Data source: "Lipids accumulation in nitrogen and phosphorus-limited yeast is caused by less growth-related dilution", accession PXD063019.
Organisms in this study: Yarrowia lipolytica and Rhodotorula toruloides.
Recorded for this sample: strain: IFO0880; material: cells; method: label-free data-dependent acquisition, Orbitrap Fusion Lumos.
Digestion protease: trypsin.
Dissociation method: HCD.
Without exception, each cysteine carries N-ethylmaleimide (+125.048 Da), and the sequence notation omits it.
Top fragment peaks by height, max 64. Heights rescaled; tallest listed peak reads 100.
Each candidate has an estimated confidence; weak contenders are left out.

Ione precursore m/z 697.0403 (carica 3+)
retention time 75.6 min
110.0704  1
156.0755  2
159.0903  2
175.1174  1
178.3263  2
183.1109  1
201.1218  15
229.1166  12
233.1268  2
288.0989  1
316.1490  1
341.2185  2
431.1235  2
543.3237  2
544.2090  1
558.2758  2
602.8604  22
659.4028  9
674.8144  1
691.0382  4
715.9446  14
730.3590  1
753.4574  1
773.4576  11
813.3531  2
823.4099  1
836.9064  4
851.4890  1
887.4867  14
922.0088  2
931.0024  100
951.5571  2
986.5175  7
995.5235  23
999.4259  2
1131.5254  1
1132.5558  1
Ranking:
  VESCDLIPRPTPLPTGLR (confidence 99%)
PTMs: only the fixed ones
Monoisotopic mass: 2088.1038 Da
Precursor mass error: -2.2 ppm
Explained intensity: 89%
Bonds covered: 11 of 17
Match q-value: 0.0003
From protein: Cyclopropane-fatty-acyl-phospholipid synthase (FGENESH: predicted gene_4.199, A0A0K3CDA0)
Position in protein: 205-222
Order taken from the database: P8-R9, P10-T11, P12-L13, P14-L17
Assignments: 175.1174 (y1 +R), 543.3237 (y5), 753.4574 (y7 +PL), 951.5571 (y9 +PT), 602.8604 (y11^2 +PR), 659.4028 (y12^2 +I), 715.9446 (y13^2 +L), 773.4576 (y14^2 +D), 887.4867 (y15^2 +C), 931.0024 (y16^2 +S), 995.5235 (y17^2 +E), 229.1166 (b2 +VE), 316.1490 (b3 +S), 544.2090 (b4 +C), 986.5175 (y17-H2O^2), 201.1218 (a2), 691.0382 (parent-H2O^3), 431.1235 (int. SCD)